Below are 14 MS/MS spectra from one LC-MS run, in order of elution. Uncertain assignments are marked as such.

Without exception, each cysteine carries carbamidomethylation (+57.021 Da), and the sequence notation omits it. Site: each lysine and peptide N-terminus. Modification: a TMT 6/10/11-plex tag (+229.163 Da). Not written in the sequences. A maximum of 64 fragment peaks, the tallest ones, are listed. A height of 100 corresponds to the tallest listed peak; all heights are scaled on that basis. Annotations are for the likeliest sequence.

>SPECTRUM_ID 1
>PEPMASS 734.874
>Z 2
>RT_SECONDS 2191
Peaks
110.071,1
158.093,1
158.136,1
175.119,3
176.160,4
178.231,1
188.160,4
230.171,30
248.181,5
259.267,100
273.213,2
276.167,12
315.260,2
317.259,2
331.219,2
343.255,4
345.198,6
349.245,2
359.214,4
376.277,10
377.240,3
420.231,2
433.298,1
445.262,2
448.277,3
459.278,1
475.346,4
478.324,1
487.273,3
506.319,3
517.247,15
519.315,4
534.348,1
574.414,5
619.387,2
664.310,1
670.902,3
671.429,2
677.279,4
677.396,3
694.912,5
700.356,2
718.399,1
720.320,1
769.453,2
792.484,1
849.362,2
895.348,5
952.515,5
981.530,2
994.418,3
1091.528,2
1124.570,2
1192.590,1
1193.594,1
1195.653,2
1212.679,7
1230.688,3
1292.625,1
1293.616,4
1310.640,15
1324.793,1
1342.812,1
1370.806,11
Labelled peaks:
175.119: y(1) +R
276.167: y(2) +T
377.240: b(1) +F
448.277: b(2) +A
519.315: b(3) +A
1292.625: b(11)
158.093: y(1)-NH3
349.245: a(1)
230.171: cleaved tag
Ranked matches: {"FAAVGEGTNDTR isolated at M+2": 0.60, "FAAVGEGTN(deam)DTR isolated at M+1": 0.05, "something unlisted": 0.35}

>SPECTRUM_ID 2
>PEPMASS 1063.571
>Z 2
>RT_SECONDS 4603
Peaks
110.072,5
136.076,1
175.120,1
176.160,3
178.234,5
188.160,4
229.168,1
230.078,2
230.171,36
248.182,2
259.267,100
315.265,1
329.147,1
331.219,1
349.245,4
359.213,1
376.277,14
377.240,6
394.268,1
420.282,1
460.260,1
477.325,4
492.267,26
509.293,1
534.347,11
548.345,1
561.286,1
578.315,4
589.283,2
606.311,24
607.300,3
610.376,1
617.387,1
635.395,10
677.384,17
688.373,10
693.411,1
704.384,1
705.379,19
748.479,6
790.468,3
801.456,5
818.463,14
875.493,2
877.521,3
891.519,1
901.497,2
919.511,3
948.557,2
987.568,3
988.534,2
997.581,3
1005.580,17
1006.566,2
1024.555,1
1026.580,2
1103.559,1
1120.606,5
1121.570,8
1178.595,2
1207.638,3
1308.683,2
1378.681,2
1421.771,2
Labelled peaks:
376.277: y(1) +K
477.325: y(2) +T
534.347: y(3) +G
635.395: y(4) +T
748.479: y(5) +I
877.521: y(6) +E
948.557: y(7) +A
1005.580: y(8) +G
1120.606: y(9) +N(deam)
1207.638: y(10) +S
1308.683: y(11) +T
1421.771: y(12) +L
377.240: b(1) +F
492.267: b(2) +N(deam)
606.311: b(3) +N
705.379: b(4) +V
818.463: b(5) +L
919.511: b(6) +T
1121.570: b(8) +SN(deam)
1178.595: b(9) +G
1378.681: b(11) +AE
617.387: y(4)-H2O
987.568: y(8)-H2O
589.283: b(3)-NH3
901.497: b(6)-H2O
988.534: b(7)-H2O
1103.559: b(8)-H2O
349.245: a(1)
578.315: a(3)
677.384: a(4)
790.468: a(5)
891.519: a(6)
230.078: internal N(deam)N
329.147: internal N(deam)NV
230.171: cleaved tag
Ranked matches: {"FN(deam)NVLTSN(deam)GAEITGTK": 0.98}

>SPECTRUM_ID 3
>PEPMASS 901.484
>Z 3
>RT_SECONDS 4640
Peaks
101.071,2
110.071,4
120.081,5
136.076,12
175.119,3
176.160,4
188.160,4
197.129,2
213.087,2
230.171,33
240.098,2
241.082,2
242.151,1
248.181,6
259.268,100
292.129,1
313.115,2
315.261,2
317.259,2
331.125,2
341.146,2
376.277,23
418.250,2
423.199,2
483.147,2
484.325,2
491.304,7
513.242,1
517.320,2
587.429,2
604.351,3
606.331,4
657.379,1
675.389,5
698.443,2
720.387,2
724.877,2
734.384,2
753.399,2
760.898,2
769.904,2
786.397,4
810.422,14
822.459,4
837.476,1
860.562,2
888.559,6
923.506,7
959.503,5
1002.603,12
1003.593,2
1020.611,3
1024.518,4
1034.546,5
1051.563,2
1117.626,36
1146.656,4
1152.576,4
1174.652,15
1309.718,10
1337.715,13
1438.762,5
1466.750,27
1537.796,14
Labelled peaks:
376.277: y(1) +K
491.304: y(2) +D
606.331: y(3) +D
753.399: y(4) +F
810.422: y(5) +G
923.506: y(6) +L
1051.563: y(7) +Q
587.429: b(1) +K
888.559: b(4) +TAE
1002.603: b(5) +N
1117.626: b(6) +D
1174.652: b(7) +G
1337.715: b(8) +Y
1466.750: b(9) +E
1537.796: b(10) +A
1034.546: y(7)-NH3
724.877: b(9)-H2O^2
860.562: a(4)
1146.656: a(7)
1309.718: a(8)
1438.762: a(9)
242.151: internal IQ
101.071: imm Q
120.081: imm F
136.076: imm Y
230.171: cleaved tag
Ranked matches: {"KTAENDGYEAIQLGFDDK isolated at M+1": 0.99}

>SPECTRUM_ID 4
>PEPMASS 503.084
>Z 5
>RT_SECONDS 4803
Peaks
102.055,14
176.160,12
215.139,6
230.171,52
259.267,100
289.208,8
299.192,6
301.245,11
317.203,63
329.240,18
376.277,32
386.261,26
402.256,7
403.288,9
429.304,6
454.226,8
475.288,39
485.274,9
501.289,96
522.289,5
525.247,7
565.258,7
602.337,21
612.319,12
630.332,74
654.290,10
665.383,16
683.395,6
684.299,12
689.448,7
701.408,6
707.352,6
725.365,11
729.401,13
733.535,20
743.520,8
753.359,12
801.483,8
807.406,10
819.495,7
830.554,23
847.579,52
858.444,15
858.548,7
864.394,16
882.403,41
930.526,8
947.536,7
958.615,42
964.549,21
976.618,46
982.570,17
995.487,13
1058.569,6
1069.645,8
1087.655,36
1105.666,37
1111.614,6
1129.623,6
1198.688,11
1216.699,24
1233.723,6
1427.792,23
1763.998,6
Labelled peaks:
376.277: y(1) +K
733.535: y(2) +K
847.579: y(3) +N
976.618: y(4) +E
1105.666: y(5) +E
1233.723: y(6) +Q
329.240: b(1) +V
386.261: b(2) +G
501.289: b(3) +D
630.332: b(4) +E
729.401: b(5) +V
882.403: b(6) +E(al)
995.487: b(7) +I
830.554: y(3)-NH3
958.615: y(4)-H2O
1087.655: y(5)-H2O
1216.699: y(6)-NH3
612.319: b(4)-H2O
864.394: b(6)-H2O
301.245: a(1)
602.337: a(4)
701.408: a(5)
102.055: imm E
230.171: cleaved tag
Ranked matches: {"VGDEVEIIGLQEENKK with an aluminium ion in place of three protons (+23.958 Da); the site is not settled": 0.90}

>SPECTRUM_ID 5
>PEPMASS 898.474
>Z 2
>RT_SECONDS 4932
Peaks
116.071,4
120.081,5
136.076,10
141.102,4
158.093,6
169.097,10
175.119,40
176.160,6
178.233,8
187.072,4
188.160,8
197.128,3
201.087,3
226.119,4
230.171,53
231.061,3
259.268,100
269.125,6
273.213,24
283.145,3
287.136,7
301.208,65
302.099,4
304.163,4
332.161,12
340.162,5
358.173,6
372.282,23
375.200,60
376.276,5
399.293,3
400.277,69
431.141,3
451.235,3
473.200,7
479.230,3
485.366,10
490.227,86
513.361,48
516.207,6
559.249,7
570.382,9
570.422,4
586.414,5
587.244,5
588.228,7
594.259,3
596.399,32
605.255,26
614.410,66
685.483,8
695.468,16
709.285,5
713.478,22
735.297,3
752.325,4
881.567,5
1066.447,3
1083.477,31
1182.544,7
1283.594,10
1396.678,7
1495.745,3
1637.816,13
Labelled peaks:
175.119: y(1) +R
304.163: y(2) +E
375.200: y(3) +A
490.227: y(4) +D
605.255: y(5) +N(deam)
752.325: y(6) +F
1083.477: y(9) +PAY
1182.544: y(10) +V
1283.594: y(11) +T
1396.678: y(12) +I
1495.745: y(13) +V
301.208: b(1) +A
400.277: b(2) +V
513.361: b(3) +I
614.410: b(4) +T
713.478: b(5) +V
881.567: b(7) +PA
158.093: y(1)-NH3
287.136: y(2)-NH3
358.173: y(3)-NH3
473.200: y(4)-NH3
587.244: y(5)-H2O
588.228: y(5)-NH3
735.297: y(6)-NH3
1066.447: y(9)-NH3
596.399: b(4)-H2O
695.468: b(5)-H2O
273.213: a(1)
372.282: a(2)
485.366: a(3)
586.414: a(4)
685.483: a(5)
141.102: internal PA-CO
169.097: internal PA
187.072: internal DA
197.128: internal VP
201.087: internal AE
231.061: internal N(deam)D
302.099: internal N(deam)DA
332.161: internal PAY
431.141: internal N(deam)DAE
479.230: internal PAYF
594.259: internal PAYFN(deam)
709.285: internal PAYFN(deam)D
120.081: imm F
136.076: imm Y
230.171: cleaved tag
Ranked matches: {"AVITVPAYFN(deam)DAER": 0.99}

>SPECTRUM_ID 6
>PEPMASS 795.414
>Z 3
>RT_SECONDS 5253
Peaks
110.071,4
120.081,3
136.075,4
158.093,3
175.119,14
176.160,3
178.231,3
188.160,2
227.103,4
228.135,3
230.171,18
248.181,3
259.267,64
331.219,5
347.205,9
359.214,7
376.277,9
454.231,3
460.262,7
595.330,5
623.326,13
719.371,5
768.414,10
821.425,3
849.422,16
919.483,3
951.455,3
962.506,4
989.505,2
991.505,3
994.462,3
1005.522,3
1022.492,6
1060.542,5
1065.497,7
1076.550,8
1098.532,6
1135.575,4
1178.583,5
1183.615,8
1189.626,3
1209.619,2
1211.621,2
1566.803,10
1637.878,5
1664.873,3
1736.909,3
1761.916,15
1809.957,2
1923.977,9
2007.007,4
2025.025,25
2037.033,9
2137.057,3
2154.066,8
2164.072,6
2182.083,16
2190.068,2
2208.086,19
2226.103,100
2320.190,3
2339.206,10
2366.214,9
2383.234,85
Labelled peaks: -
Ranked matches: unidentified

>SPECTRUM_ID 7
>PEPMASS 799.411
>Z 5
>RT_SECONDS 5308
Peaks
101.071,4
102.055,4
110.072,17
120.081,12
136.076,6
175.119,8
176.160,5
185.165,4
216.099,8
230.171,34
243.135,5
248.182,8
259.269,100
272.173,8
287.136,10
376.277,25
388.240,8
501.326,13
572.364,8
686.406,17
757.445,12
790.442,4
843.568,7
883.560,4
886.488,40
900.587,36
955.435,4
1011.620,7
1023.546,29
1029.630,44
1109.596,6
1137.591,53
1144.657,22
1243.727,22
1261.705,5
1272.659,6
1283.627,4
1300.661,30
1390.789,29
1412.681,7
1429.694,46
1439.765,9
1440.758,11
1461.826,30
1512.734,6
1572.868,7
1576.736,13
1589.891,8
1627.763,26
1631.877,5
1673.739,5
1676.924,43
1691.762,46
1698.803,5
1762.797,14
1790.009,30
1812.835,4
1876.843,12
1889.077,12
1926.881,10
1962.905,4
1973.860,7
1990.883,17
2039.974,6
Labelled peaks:
175.119: y(1) +R
843.568: y(5)
900.587: y(6) +G
1029.630: y(7) +E
1144.657: y(8) +D
1243.727: y(9) +V
1390.789: y(10) +F
1461.826: y(11) +A
1589.891: y(12) +Q
1676.924: y(13) +S
1790.009: y(14) +I
1889.077: y(15) +V
388.240: b(2) +SA
501.326: b(3) +I
572.364: b(4) +A
686.406: b(5) +N
757.445: b(6) +A
886.488: b(7) +E
1023.546: b(8) +H
1137.591: b(9) +N
1300.661: b(10) +Y
1429.694: b(11) +E
1576.736: b(12) +M(ox)
1691.762: b(13) +D
1762.797: b(14) +A
1876.843: b(15) +N
1990.883: b(16) +N
883.560: y(6)-NH3
1011.620: y(7)-H2O
1572.868: y(12)-NH3
1283.627: b(10)-NH3
1412.681: b(11)-NH3
1512.734: b(12)-CH4SO
1627.763: b(13)-CH4SO
1673.739: b(13)-H2O
1698.803: b(14)-CH4SO
1812.835: b(15)-CH4SO
1926.881: b(16)-CH4SO
1973.860: b(16)-NH3
2039.974: b(17)-CH4SO
1109.596: a(9)
1272.659: a(10)
216.099: internal SQ
287.136: internal SQA
101.071: imm Q
102.055: imm E
110.072: imm H
120.081: imm F
136.076: imm Y
230.171: cleaved tag
Ranked matches: {"SAIANAEHNYEM(ox)DANNLVISQAFVDEGPTLKR isolated at M+1": 0.99}

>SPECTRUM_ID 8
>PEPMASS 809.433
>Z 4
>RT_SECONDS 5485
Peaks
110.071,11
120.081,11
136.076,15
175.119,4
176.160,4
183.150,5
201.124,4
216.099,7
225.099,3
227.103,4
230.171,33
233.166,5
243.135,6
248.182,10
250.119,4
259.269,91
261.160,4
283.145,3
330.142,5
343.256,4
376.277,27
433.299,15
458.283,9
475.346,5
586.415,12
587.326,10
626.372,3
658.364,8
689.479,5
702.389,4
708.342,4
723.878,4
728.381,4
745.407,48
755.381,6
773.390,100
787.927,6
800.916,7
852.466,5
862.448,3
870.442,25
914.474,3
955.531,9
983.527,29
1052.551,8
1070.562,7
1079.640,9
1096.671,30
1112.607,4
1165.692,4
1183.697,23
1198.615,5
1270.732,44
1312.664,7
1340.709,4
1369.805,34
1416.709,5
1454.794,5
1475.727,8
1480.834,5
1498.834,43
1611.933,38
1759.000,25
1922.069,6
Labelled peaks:
376.277: y(1) +K
586.415: y(3) +PL
1096.671: y(8)
1183.697: y(9) +S
1270.732: y(10) +S
1369.805: y(11) +V
1611.933: y(13) +LE
1759.000: y(14) +F
1922.069: y(15) +Y
343.256: b(1) +L
458.283: b(2) +D
587.326: b(3) +E
658.364: b(4) +A
773.390: b(5) +D
870.442: b(6) +P
983.527: b(7) +I
1070.562: b(8) +S
1198.615: b(9) +Q
1312.664: b(10) +N
1475.727: b(11) +Y
1079.640: y(8)-NH3
1165.692: y(9)-H2O
1480.834: y(12)-H2O
755.381: b(5)-H2O
1052.551: b(8)-H2O
955.531: a(7)
201.124: internal IS
216.099: internal SQ
233.166: internal FL-CO
243.135: internal LE
261.160: internal FL
330.142: internal SQN
120.081: imm F
136.076: imm Y
230.171: cleaved tag
Ranked matches: {"LDEADPISQNYFLEVSSPGAERPLK isolated at M+1": 0.99}

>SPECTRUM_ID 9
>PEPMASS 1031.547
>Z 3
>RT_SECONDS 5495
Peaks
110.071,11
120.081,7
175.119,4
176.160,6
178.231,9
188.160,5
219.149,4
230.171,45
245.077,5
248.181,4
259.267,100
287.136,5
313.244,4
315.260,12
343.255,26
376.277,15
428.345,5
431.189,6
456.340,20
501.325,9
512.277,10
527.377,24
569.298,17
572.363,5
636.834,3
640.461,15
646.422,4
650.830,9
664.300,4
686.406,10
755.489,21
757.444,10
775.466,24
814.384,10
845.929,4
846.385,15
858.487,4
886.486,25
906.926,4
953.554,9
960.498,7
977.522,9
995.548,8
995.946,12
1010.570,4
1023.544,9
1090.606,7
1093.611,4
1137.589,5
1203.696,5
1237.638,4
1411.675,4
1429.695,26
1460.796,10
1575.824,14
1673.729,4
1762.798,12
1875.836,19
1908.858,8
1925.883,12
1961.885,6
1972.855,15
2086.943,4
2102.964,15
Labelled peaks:
376.277: y(1) +K
646.422: y(3) +NR
775.466: y(4) +E
977.522: y(6) +SD
1090.606: y(7) +I
1203.696: y(8) +L
1460.796: y(10) +EQ
1575.824: y(11) +D
845.929: y(12)^2 +N(deam)
343.255: b(1) +L
456.340: b(2) +I
527.377: b(3) +A
640.461: b(4) +I
755.489: b(5) +D
960.498: y(6)-NH3
953.554: b(7)-CH4SO
1010.570: b(8)-CH4SO
315.260: a(1)
428.345: a(2)
230.171: cleaved tag
Ranked matches: {"LIAIDM(ox)DGTLLN(deam)DEQLISDENRK isolated at M+1": 0.90}

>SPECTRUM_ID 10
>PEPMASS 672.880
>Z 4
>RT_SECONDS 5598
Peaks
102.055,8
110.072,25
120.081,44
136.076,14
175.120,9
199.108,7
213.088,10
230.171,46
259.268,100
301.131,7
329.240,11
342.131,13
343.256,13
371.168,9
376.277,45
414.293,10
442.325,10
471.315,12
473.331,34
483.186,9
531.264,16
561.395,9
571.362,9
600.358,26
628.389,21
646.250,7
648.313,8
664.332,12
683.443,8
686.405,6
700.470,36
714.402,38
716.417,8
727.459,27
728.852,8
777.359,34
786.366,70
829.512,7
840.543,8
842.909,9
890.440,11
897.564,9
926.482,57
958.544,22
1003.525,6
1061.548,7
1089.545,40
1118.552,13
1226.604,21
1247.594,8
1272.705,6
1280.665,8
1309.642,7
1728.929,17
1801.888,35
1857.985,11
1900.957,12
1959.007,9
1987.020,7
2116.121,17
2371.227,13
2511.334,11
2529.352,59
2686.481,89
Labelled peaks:
376.277: y(1) +K
473.331: y(2) +P
716.417: y(5) +GGE
958.544: y(7) +LE
329.240: b(1) +V
442.325: b(2) +I
727.459: b(5) +GID
840.543: b(6) +L
897.564: b(7) +G
102.055: imm E
230.171: cleaved tag
Ranked matches: {"VIGIDLGTTNSCVAVLEGGEPK isolated at M+1": 0.85, "VIGIDLGTTN(deam)SCVAVLEGGEPK": 0.05}

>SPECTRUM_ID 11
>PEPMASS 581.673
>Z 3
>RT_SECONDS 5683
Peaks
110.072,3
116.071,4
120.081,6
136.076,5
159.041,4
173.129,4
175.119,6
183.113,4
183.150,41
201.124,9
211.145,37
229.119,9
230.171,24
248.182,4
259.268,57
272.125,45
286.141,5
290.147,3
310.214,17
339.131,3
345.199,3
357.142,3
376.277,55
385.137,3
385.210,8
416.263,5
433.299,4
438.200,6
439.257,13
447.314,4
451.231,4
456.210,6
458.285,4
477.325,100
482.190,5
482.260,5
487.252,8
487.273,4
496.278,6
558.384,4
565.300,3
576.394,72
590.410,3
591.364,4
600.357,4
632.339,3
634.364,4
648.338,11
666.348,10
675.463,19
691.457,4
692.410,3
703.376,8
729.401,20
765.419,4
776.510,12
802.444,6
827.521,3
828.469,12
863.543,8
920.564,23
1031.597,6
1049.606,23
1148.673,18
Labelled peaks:
175.119: y(1) +R
416.263: y(4) +VAA
632.339: y(6) +TD
703.376: y(7) +A
802.444: y(8) +V
487.273: b(3) +EGA
600.357: b(4) +I
729.401: b(5) +E
828.469: b(6) +V
230.171: cleaved tag
Ranked matches: {"EGAIEVLVATDVAAR": 0.75, "something unlisted": 0.25}

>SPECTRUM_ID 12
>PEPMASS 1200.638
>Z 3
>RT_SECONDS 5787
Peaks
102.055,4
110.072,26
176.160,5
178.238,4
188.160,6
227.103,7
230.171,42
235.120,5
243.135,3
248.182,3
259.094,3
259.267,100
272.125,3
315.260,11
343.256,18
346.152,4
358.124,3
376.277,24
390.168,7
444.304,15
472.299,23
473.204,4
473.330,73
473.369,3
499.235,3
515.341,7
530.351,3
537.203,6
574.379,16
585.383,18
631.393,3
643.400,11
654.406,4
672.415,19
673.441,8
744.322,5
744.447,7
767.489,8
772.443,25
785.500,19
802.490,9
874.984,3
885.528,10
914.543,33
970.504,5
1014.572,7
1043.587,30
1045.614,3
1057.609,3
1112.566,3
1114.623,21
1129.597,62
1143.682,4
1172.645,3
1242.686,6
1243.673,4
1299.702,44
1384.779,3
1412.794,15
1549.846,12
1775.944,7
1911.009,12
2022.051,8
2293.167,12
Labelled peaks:
376.277: y(1) +K
473.330: y(2) +P
574.379: y(3) +T
673.441: y(4) +V
802.490: y(5) +E
1143.682: y(8) +VEI
343.256: b(1) +L
472.299: b(2) +E
585.383: b(3) +I
672.415: b(4) +S
785.500: b(5) +I
914.543: b(6) +E
1043.587: b(7) +E
1114.623: b(8) +A
1242.686: b(9) +Q
1299.702: b(10) +G
1412.794: b(11) +I
1549.846: b(12) +H
1775.944: b(14) +PE
654.406: b(4)-H2O
767.489: b(5)-H2O
2022.051: b(16)-CH4SO
1112.566: b(18)-H2O^2
2293.167: b(19)-CH4SO
315.260: a(1)
444.304: a(2)
227.103: internal PE
235.120: internal HP
243.135: internal EI
259.094: internal EE
272.125: internal VGD
390.168: internal PEY
537.203: internal PEYM(ox)
102.055: imm E
110.072: imm H
230.171: cleaved tag
Ranked matches: {"LEISIEEAQGIHPEYM(ox)VGDVVEIEVTPK isolated at M+1": 0.99}

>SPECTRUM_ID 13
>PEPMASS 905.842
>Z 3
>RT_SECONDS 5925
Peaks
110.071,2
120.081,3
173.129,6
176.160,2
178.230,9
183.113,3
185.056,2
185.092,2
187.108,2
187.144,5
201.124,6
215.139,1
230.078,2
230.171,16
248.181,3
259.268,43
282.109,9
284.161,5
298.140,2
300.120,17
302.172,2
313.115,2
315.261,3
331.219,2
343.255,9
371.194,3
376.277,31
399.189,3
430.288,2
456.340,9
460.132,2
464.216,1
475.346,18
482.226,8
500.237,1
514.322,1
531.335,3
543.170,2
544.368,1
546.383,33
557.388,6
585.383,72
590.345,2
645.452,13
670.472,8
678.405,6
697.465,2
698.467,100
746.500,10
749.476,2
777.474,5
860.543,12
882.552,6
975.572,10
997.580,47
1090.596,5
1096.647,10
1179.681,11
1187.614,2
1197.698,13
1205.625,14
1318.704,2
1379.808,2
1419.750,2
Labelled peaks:
376.277: y(1) +K
475.346: y(2) +V
546.383: y(3) +A
645.452: y(4) +V
746.500: y(5) +T
860.543: y(6) +N
975.572: y(7) +N(deam)
1090.596: y(8) +D
1205.625: y(9) +N(deam)
1318.704: y(10) +L
1419.750: y(11) +T
343.255: b(1) +L
456.340: b(2) +L
585.383: b(3) +E
698.467: b(4) +I
882.552: b(6) +PS
997.580: b(7) +D
1096.647: b(8) +V
1197.698: b(9) +T
1187.614: y(9)-H2O
1179.681: b(9)-H2O
1379.808: b(11)-H2O
315.261: a(1)
557.388: a(3)
670.472: a(4)
173.129: internal VT-CO
183.113: internal VT-H2O
185.092: internal PS
187.144: internal TL-CO
201.124: internal VT
215.139: internal TL
230.078: internal N(deam)N
282.109: internal PSD-H2O
284.161: internal TVT-H2O
300.120: internal PSD
302.172: internal TVT
399.189: internal PSDV
460.132: internal N(deam)DN(deam)N
500.237: internal PSDVT
230.171: cleaved tag
Ranked matches: {"LLEIPSDVTVTLN(deam)DN(deam)NTVAVK": 0.95}

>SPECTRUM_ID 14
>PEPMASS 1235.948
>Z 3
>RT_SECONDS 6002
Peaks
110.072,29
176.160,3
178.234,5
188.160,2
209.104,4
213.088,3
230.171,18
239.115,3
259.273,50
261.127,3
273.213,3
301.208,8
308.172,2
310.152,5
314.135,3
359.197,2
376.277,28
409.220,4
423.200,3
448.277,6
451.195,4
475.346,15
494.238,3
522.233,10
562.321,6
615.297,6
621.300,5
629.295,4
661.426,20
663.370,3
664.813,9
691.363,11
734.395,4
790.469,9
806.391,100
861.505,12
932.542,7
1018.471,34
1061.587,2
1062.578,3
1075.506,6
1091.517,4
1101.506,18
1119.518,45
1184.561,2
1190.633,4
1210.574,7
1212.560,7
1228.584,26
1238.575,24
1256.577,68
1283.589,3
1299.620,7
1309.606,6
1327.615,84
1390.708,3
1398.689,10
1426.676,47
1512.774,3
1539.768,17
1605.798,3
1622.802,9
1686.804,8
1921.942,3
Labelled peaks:
376.277: y(1) +K
475.346: y(2) +V
661.426: y(3) +W
790.469: y(4) +E
861.505: y(5) +A
932.542: y(6) +A
1061.587: y(7) +E
1190.633: y(8) +E
1390.708: y(10) +AE
1605.798: y(13) +GGT
301.208: b(1) +A
448.277: b(2) +F
562.321: b(3) +N
691.363: b(4) +E
806.391: b(5) +D
1018.471: b(7) +PD
1119.518: b(8) +T
1256.577: b(9) +H
1327.615: b(10) +A
1426.676: b(11) +V
1539.768: b(12) +I
1686.804: b(13) +M(ox)
1101.506: b(8)-H2O
1238.575: b(9)-H2O
1309.606: b(10)-H2O
1622.802: b(13)-CH4SO
1921.942: b(16)-CH4SO
273.213: a(1)
663.370: a(4)
1091.517: a(8)
1228.584: a(9)
1299.620: a(10)
1398.689: a(11)
209.104: internal HA
213.088: internal DP
239.115: internal TH
261.127: internal IM(ox)
308.172: internal HAV
310.152: internal THA
314.135: internal PDT
409.220: internal THAV
451.195: internal PDTH
522.233: internal PDTHA
621.300: internal PDTHAV
110.072: imm H
230.171: cleaved tag
Ranked matches: {"AFNEDPDTHAVIM(ox)IGEIGGTAEEEAAEWVK isolated at M+2": 0.99}

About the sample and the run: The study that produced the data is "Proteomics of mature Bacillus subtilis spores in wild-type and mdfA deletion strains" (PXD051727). Sample organism: Bacillus subtilis PY79. Sample conditions: strain: PY79; material: mature spores; extract: high pH reversed-phase peptide fraction; fraction: 3. The digestion used trypsin. The instrument in this experiment was Orbitrap Fusion.